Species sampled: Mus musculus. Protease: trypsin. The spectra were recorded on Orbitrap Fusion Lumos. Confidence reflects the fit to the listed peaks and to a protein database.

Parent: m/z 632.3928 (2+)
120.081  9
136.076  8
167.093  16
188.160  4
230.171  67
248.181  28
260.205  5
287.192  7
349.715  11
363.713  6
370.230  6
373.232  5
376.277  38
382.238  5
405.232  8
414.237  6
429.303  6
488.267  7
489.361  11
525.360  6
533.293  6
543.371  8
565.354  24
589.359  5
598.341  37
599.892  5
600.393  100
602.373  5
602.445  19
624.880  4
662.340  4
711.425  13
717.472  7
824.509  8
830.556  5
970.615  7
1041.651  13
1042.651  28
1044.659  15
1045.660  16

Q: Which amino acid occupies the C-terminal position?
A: Lysine (K)

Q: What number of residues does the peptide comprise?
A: The peptide has 7 residues.

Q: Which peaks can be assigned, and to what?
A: intact tag at 230.171, b1 at 287.192, b2-CH4SO at 370.230, y1 at 376.277, y2 at 489.361, b4-CH4SO at 598.341, prec-CH4SO++ at 600.393, y3 at 602.445, b4 at 662.340, b5-CH4SO at 711.425, y4 at 717.472, b6-CH4SO at 824.509, y5 at 830.556

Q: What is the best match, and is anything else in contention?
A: [+229.1629]-GM[+15.9949]LDLLK[+229.1629] 0.99